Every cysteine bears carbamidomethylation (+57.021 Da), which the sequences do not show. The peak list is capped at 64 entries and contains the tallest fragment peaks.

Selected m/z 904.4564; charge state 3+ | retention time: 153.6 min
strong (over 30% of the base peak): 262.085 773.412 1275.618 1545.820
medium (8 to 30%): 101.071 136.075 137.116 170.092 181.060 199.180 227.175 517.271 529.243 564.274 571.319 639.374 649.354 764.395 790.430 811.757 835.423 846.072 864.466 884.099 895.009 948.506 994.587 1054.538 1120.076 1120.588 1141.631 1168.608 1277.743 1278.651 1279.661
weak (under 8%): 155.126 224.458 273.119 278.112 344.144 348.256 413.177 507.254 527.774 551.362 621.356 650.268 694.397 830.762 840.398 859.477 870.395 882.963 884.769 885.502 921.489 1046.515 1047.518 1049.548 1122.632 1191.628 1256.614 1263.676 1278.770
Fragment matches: 507.254 [y(5)], 564.274 [y(6) +G], 764.395 [y(8) +SL], 835.423 [y(9) +A], 948.506 [y(10) +L], 1049.548 [y(11) +T], 1120.588 [y(12) +A], 1191.628 [y(13) +A], 1278.651 [y(14) +S], 1545.820 [y(17) +PGL], 773.412 [y(17)^2], 1279.661 [y(14) isotope]
Top candidate: DFTEKGSRNMPGLSAATLASLGGTSSR (90%)
Modifications: none; Chemical formula: C112H187N35O41S; Precursor error: +4.8 ppm; Matched intensity: 29%; Bond coverage: 10 of 26; Measured neutral mass: 2710.347 Da

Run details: The specimen is from Homo sapiens. enzyme=trypsin. Fragmented by HCD.